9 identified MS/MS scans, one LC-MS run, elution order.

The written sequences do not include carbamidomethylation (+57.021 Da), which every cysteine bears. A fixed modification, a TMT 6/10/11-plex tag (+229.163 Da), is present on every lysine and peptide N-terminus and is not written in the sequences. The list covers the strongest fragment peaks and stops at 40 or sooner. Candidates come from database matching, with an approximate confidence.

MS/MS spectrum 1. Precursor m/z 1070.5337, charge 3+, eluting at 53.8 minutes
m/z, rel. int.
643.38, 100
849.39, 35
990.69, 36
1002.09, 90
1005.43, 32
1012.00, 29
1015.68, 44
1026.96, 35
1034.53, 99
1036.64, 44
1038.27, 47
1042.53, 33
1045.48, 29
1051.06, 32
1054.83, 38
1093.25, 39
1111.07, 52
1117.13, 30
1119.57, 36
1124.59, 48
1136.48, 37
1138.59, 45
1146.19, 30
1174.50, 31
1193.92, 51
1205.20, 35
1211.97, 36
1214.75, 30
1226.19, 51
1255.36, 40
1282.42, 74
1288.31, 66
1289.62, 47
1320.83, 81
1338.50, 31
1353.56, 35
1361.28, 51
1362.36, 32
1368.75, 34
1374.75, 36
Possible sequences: {"RQATAHCPNSYVNNNDIYQVTPVYR": "90%"}
Mods: only the fixed ones
Mass error: +3.7 ppm
Protein's organism: Homo sapiens
Peaks accounted for:
1138.59: y9
1036.64: b16²⁺
1093.25: b17²⁺
1174.50: b18²⁺
1288.31: b20²⁺
1338.50: b21²⁺

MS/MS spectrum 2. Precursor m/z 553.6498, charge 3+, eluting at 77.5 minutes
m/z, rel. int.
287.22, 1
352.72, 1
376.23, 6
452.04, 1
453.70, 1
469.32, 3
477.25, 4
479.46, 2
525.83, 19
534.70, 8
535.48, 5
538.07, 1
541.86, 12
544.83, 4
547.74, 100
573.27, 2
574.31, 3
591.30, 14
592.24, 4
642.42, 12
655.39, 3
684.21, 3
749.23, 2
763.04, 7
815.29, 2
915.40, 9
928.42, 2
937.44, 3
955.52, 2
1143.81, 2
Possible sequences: {"EIPDPSSINTK": "99%"}
Mods: only the fixed ones
Mass error: -1.0 ppm
Protein's organism: Homo sapiens
Peaks accounted for:
376.23: y1
477.25: y2
591.30: y3
684.21: b4
955.52: b7
534.70: b8²⁺
642.42: b10²⁺
573.27: y3-H2O
574.31: y3-NH3
937.44: b7-H2O
469.32: b7-H2O²⁺
525.83: b8-H2O²⁺
547.74: p-H2O³⁺
592.24: y3 iso1

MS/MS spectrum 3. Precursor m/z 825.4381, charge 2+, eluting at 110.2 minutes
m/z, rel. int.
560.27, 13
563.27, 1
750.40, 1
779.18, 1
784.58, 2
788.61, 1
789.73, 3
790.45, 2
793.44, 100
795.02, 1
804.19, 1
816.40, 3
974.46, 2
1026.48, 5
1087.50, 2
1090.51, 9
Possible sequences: {"GM[Oxidation]ELSVLDSLNAR": "90%"}
Mods: oxidation on M2
Mass error: -2.5 ppm
Protein's organism: Homo sapiens
Peaks accounted for:
560.27: y5
563.27: b3
1090.51: b8
816.40: p-H2O²⁺

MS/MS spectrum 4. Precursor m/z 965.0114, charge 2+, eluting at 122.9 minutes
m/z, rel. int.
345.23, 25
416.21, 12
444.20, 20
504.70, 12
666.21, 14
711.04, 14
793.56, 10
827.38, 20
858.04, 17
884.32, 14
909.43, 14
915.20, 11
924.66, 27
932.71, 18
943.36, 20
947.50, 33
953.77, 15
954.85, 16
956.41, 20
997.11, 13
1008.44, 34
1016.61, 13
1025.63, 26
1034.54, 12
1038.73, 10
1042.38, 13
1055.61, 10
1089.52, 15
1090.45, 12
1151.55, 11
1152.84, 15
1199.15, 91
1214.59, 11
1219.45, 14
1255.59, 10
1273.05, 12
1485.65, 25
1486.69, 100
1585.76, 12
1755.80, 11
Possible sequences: {"DVPAVEITHTFWER": "90%"}
Mods: only the fixed ones
Mass error: +4.5 ppm
Protein's organism: Homo sapiens
Peaks accounted for:
1089.52: y8
1485.65: y12
345.23: b1
444.20: b2
416.21: a2
1090.45: y8 iso1

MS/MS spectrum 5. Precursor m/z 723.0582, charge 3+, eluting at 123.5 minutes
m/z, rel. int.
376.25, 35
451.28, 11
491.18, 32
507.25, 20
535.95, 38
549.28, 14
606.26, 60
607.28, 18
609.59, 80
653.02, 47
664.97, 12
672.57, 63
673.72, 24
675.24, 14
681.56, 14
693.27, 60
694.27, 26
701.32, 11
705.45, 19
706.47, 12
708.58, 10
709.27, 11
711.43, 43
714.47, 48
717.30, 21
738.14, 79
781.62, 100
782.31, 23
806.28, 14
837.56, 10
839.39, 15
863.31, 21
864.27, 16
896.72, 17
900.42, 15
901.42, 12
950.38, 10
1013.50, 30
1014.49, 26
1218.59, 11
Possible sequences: {"SVEQQVIGFSGLSDDK": "99%"}
Mods: only the fixed ones
Mass error: -2.1 ppm
Protein's organism: Homo sapiens
Peaks accounted for:
376.25: y1
491.18: y2
606.26: y3
693.27: y4
806.28: y5
863.31: y6
950.38: y7
549.28: y8²⁺
900.42: b6
1013.50: b7
507.25: b7²⁺
535.95: b8²⁺
609.59: b9²⁺
653.02: b10²⁺
681.56: b11²⁺
738.14: b12²⁺
781.62: b13²⁺
839.39: b14²⁺
896.72: b15²⁺
672.57: b11-H2O²⁺
717.30: p-H2O³⁺
607.28: y3 iso1
694.27: y4 iso1

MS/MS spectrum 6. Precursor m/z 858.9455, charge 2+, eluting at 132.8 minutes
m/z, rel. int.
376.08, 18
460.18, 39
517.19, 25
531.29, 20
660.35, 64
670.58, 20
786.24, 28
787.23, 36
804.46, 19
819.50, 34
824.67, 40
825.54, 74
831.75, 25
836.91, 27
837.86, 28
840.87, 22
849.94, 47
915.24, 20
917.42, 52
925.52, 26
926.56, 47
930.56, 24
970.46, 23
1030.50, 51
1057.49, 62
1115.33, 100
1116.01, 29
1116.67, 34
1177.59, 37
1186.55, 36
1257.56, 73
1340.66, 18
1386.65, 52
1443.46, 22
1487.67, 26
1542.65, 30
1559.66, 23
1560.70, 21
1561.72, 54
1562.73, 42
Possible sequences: {"TEAESGLLFYMAR": "99%"}
Mods: only the fixed ones
Mass error: +0.5 ppm
Protein's organism: Homo sapiens
Peaks accounted for:
970.46: y8
1057.49: y9
1186.55: y10
1257.56: y11
1386.65: y12
460.18: b2
531.29: b3
660.35: b4
804.46: b6
917.42: b7
1030.50: b8
1177.59: b9
1340.66: b10
1542.65: b12
786.24: b6-H2O
849.94: p-H2O²⁺

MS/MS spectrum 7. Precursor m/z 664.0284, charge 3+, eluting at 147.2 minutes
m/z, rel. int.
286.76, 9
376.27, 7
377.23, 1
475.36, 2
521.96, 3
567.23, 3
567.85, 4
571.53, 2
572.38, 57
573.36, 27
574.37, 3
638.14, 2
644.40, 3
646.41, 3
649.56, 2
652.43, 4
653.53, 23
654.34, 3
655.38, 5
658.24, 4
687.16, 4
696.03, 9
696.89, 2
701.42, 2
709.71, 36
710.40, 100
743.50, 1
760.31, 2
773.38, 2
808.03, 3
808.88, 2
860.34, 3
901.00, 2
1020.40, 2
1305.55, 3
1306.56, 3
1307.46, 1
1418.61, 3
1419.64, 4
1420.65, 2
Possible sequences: {"AADELMCIDGIPVK": "90%"}
Mods: only the fixed ones
Mass error: -2.4 ppm
Protein's organism: Homo sapiens
Peaks accounted for:
376.27: y1
572.38: y3
286.76: y3²⁺
860.34: b6
1020.40: b7
567.23: b8²⁺
1305.55: b10
653.53: b10²⁺
1418.61: b11
709.71: b11²⁺
808.03: b13²⁺
644.40: b10-H2O²⁺
658.24: p-H2O³⁺
377.23: y1 iso1
573.36: y3 iso1

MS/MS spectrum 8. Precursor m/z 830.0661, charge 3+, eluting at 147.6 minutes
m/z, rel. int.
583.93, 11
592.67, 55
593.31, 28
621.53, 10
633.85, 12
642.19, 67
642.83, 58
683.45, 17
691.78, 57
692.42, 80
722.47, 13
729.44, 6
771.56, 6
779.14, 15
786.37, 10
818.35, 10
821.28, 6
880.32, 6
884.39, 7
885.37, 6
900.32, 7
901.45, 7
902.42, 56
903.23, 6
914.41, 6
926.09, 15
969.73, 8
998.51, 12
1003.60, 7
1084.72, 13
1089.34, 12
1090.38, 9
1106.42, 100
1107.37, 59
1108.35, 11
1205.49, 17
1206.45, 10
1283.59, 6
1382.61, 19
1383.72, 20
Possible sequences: {"DPSQNINWVVPEGGGGPAYNGM": "90%"}
Mods: only the fixed ones
Mass error: +2.9 ppm
Protein's organism: Homo sapiens
Peaks accounted for:
880.32: y10
1106.42: y12
1205.49: y13
771.56: b5
884.39: b6
998.51: b7
1283.59: b9
1382.61: b10
1084.72: b19²⁺
1089.34: y12-NH3
1090.38: y12-NH3 iso1
1107.37: y12 iso1
1206.45: y13 iso1
1383.72: b10 iso1

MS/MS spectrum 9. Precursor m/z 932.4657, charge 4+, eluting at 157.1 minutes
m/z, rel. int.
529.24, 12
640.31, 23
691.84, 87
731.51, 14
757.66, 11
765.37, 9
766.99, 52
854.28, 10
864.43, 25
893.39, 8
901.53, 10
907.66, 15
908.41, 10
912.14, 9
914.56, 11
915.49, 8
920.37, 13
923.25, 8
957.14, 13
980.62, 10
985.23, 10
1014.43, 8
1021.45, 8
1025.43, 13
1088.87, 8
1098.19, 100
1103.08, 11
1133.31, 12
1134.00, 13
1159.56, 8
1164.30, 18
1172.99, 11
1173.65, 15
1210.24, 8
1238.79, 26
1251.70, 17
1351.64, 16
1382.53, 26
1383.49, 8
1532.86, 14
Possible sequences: {"APELPSGSGPEPLAPSPVSPTFPPSSPSDWPQER": "90%"}
Mods: only the fixed ones
Mass error: -2.1 ppm
Protein's organism: Homo sapiens
Peaks accounted for:
529.24: y4
1014.43: y8
1382.53: y12
691.84: y12²⁺
765.37: y13²⁺
1098.19: y20²⁺
1134.00: y21²⁺
1238.79: y23²⁺
1351.64: y25²⁺
640.31: b4
1025.43: b9
1251.70: b11
731.51: b13²⁺
1532.86: b14
766.99: b14²⁺
907.66: b17²⁺
957.14: b18²⁺
1172.99: b22²⁺
1164.30: b22-H2O²⁺
864.43: y15²⁺ or b7-NH3
1383.49: y12 iso1

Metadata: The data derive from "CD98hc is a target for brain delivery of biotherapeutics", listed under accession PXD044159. The sample under study is from Homo sapiens. For digestion, trypsin was used. Note that the data were acquired on Orbitrap Fusion with CID fragmentation. The fragment scans are low resolution (about ±0.5 m/z).